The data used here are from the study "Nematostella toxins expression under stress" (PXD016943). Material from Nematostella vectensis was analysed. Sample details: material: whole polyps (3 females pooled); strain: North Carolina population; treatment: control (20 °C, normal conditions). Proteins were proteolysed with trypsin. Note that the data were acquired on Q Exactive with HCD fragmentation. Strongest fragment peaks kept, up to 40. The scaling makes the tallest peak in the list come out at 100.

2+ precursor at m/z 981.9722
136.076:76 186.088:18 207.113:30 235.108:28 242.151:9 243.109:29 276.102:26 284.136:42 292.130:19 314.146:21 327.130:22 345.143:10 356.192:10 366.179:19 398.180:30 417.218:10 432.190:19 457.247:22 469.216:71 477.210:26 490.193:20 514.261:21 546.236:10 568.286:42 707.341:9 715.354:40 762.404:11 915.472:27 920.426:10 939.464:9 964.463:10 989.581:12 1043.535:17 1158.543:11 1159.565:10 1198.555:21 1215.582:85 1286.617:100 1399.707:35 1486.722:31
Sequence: YAGGQSLAGDQSLFVANHQ
Confidence: 0.99
PTMs: none; Precursor mass error: +3.4 ppm; Stretches of unproven order: Y1-A2, G4-Q5, G9-D10, S12-L13, H18-Q19
Explained peaks:
* 284.136 = y2
* 398.180 = y3
* 469.216 = y4
* 568.286 = y5
* 715.354 = y6
* 915.472 = y8
* 1043.535 = y9
* 1215.582 = y11
* 1286.617 = y12
* 1399.707 = y13
* 1486.722 = y14
* 235.108 = b2
* 292.130 = b3
* 477.210 = b5
* 1198.555 = y11-NH3
* 546.236 = b6-H2O
* 207.113 = a2
* 186.088 = internal GQ
* 242.151 = internal LAG
* 243.109 = internal GGQ
* 314.146 = internal AGGQ
* 136.076 = immonium Y